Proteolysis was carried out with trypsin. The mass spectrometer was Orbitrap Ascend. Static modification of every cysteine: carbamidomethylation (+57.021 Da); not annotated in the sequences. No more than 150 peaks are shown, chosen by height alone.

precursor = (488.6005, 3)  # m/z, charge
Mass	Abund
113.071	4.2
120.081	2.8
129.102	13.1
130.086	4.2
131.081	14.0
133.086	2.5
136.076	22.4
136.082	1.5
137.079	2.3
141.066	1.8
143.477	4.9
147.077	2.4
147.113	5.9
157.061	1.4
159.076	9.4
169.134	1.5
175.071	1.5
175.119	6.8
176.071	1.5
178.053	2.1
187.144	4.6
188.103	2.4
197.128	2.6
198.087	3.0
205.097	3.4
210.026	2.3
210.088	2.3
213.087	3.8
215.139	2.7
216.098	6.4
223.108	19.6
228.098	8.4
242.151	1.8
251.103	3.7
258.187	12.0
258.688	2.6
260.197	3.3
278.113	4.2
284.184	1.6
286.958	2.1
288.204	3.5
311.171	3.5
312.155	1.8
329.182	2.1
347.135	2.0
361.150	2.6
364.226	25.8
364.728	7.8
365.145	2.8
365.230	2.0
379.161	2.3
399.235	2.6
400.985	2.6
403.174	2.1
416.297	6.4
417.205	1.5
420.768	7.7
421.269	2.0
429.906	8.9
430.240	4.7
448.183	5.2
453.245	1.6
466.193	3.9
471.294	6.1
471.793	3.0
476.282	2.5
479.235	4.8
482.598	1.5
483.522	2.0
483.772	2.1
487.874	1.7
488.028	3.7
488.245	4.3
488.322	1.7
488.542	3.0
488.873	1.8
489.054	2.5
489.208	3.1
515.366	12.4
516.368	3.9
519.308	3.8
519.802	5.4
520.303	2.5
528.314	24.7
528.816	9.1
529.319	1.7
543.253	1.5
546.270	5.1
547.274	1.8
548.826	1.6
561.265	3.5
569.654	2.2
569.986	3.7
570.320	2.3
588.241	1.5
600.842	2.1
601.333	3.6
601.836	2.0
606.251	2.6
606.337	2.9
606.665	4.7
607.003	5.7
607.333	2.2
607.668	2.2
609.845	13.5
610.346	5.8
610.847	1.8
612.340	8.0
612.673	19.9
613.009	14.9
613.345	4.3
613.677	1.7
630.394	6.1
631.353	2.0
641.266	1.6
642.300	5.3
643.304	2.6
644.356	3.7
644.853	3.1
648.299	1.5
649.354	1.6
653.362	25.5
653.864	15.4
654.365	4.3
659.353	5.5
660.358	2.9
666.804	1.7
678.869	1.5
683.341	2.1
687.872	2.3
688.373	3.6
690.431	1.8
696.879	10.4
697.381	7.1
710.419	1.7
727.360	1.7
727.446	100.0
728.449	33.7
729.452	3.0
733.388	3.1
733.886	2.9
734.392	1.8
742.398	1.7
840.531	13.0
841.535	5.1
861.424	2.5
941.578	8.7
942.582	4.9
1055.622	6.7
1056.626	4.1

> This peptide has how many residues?
Residue count: 13.

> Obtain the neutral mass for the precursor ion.
Multiplying (m/z − 1.00728) by 3 gives a neutral mass of 1462.780 Da.

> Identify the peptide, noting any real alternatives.
* ASSYNTLPDVKLR [very strong]

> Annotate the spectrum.
727.446: y6
728.449: y6 iso1
364.226: y6(2+)
653.362: y11(2+)
528.314: y9(2+)
136.076: immonium Y
223.108: internal SY-CO
653.864: y11(2+) iso1
131.081: a2
609.845: y10(2+)
840.531: y7
515.366: y4
258.187: y4(2+)
696.879: y12(2+)
159.076: b2
528.816: y9(2+) iso1
941.578: y8
228.098: b3-H2O
364.728: y6(2+) iso1
420.768: y7(2+)
697.381: y12(2+) iso1
175.119: y1
1055.622: y9
416.297: y3
216.098: internal NT
630.394: y5
471.294: y8(2+)
610.346: y10(2+) iso1
519.802: y9-NH3(2+)
841.535: y7 iso1
942.582: y8 iso1
187.144: internal TL-CO
654.365: y11(2+) iso2
278.113: internal YN
1056.626: y9 iso1
466.193: internal SYNT
516.368: y4 iso1
519.308: y9-H2O(2+)
213.087: internal PD
251.103: internal SY
644.356: y11-H2O(2+)
688.373: y12-H2O(2+) iso1
601.333: y10-NH3(2+)
288.204: y2
311.171: internal NTL-H2O
644.853: y11-H2O(2+) iso1
729.452: y6 iso2
471.793: y8(2+) iso1
198.087: internal NT-H2O
365.145: internal SYN
215.139: internal TL
361.150: internal YNT-H2O
197.128: internal TL-H2O
258.688: y4(2+) iso1
606.251: b6-H2O
520.303: y9-NH3(2+) iso1
188.103: internal NT-CO
147.077: internal SS-CO
687.872: y12-H2O(2+)
379.161: internal YNT
137.079: immonium Y iso1
329.182: internal NTL
600.842: y10-H2O(2+)
601.836: y10-NH3(2+) iso1
421.269: y7(2+) iso1
347.135: internal SYN-H2O
365.230: y6(2+) iso2
610.847: y10(2+) iso2
141.066: b2-H2O
312.155: internal PDV
710.419: y6-NH3
529.319: y9(2+) iso2
482.598: precursor-H2O(3+)
175.071: internal SS
157.061: internal SS-H2O

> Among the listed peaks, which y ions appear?
y1, y2, y3, y4, y5, y6, y7, y8, y9, y10, y11 and y12.

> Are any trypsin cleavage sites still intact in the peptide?
1 altogether: after K11.